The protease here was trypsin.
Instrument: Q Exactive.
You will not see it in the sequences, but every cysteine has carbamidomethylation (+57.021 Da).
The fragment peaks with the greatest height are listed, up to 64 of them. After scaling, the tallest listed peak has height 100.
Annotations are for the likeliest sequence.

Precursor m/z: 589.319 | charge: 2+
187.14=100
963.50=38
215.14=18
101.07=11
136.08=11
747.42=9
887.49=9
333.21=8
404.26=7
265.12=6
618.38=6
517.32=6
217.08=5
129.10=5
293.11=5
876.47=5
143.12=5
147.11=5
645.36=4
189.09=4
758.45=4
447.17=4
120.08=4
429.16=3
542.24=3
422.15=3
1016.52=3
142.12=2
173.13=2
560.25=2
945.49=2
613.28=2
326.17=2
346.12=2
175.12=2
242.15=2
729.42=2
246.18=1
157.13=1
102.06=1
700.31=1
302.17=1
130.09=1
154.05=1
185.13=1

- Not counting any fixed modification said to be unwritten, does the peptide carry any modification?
  None.

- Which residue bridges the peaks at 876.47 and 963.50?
  The difference is 87.03, which corresponds to serine (S), residue mass 87.03.

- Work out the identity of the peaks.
  102.06 = immonium E, 129.10 = y(1)-H2O, 130.09 = y(1)-NH3, 147.11 = y(1), 157.13 = int. LA-CO, 185.13 = int. LA, 187.14 = a(2), 189.09 = int. SE-CO, 215.14 = b(2), 217.08 = int. SE, 246.18 = y(2), 302.17 = b(3), 333.21 = y(3), 346.12 = int. SEE, 447.17 = int. SEET, 542.24 = b(5)-H2O, 560.25 = b(5), 618.38 = y(6), 729.42 = y(7)-H2O, 747.42 = y(7), 876.47 = y(8), 945.49 = y(9)-H2O, 963.50 = y(9)

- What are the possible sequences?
  TLSEETLASVK 0.99

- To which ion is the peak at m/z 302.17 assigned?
  The signal at m/z 302.17 is annotated b(3): the first 3 residues (TLS), charge 1+.

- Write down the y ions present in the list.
  y1, y2, y3, y6, y7, y8 and y9.

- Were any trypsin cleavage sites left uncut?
  None.